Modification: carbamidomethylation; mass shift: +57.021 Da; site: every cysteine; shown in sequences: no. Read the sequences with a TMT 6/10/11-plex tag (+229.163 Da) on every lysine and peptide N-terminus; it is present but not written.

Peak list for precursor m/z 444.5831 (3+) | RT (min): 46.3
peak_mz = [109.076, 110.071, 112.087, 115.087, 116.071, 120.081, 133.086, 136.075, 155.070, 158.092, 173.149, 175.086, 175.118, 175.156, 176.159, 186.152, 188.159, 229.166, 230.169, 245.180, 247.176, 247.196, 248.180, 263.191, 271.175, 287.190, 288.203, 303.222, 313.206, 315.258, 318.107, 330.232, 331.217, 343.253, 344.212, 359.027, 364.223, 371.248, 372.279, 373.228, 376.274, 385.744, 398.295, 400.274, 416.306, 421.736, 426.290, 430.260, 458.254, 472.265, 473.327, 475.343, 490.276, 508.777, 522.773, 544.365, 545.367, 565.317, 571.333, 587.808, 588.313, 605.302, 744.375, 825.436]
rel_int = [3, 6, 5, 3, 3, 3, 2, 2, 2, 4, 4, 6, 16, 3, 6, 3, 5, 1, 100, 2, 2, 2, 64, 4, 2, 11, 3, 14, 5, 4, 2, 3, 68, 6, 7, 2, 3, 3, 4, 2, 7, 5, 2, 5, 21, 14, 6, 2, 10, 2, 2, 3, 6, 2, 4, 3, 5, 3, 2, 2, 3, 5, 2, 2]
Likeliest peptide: NNLRDW[+15.9949]LR
Certainty: 90%
Other possibilities: none found
Monoisotopic mass: 1330.7309 Da
Error: -2.6 ppm
Backbone bonds with an ion: 7 of 7
Ion assignments:
imm. R-NH3 112.087
y1-NH3 158.092
y1 175.118
intact tag 230.169
y2-NH3 271.175
y2 288.203
b1 344.212
b4^2+ 364.223
b5^2+ 421.736
a2 430.260
b2 458.254
y3-H2O 472.265
y3 490.276
b6^2+ 522.773
b3 571.333
y4 605.302
y5-NH3 744.375
b5-NH3 825.436

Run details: The sample is from Mus musculus. Recorded for this sample: material: CD4+ T cell blasts; extract: streptavidin affinity purification; mixed: p110δ-AviTag vs control pull-down, unstimulated vs TCR-stimulated. The peptides result from digestion with trypsin. Which instrument and fragmentation? Q Exactive Plus and HCD.